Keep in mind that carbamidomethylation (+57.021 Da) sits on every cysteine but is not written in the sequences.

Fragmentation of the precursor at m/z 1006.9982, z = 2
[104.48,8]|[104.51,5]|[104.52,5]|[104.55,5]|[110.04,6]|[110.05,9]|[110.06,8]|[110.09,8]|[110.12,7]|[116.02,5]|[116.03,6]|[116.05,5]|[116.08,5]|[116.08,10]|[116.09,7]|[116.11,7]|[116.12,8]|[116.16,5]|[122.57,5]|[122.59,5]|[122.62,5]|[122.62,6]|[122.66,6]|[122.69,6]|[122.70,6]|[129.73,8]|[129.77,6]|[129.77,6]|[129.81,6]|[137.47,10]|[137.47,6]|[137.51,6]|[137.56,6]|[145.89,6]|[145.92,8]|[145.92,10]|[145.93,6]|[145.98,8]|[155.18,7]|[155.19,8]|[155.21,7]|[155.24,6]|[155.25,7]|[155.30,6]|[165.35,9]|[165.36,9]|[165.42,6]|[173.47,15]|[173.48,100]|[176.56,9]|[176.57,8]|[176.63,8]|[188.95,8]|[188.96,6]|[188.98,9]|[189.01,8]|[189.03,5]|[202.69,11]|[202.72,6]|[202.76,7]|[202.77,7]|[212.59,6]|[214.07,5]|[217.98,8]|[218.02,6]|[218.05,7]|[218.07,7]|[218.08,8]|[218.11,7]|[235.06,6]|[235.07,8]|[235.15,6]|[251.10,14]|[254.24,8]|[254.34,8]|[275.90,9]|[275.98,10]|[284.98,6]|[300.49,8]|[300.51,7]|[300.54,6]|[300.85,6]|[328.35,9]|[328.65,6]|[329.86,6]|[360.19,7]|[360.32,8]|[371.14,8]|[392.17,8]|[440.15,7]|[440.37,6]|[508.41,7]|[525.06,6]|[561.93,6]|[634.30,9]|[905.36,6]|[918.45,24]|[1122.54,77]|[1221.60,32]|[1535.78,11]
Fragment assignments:
mz,ion
392.17,y(3) +GCR
634.30,y(5) +LE
918.45,y(8) +GNI
1122.54,y(10) +GF
1221.60,y(11) +V
1535.78,y(14) +SNL
251.10,b(2) +SY
Peptide candidates:
1. SYVQSNLVGFGNILEGCR, 0.90
PTMs: only the fixed ones
Formula: C87H137N25O28S
Theoretical neutral mass: 2011.9786 Da
Error: +1.6 ppm
Backbone bonds with an ion: 7 of 17
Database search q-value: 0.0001
From protein: NAD-dependent epimerase/dehydratase family protein (DVU_3356, Q725R8)
Location: 98-115
Protein's organism: Nitratidesulfovibrio vulgaris
Neutral mass: 2011.982 Da
Stretches of unproven order: S1-Y2, V3-Q4, S5-L7, G9-F10, G11-I13, L14-E15, G16-R18

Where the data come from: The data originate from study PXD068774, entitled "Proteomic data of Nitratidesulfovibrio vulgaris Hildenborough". organism=Nitratidesulfovibrio vulgaris str. Hildenborough. Experimental condition: strain: Hildenborough DSM 644; material: whole cell pellet; treatment: no sulfamethoxazole; dose: 0 µM; medium: hydrogen, acetate, sulfate; time: day 31, late stationary phase; extract: tryptic digest of crude extract. The enzyme used for digestion was trypsin. The mass spectrometer used was Orbitrap Fusion, with HCD as the fragmentation method.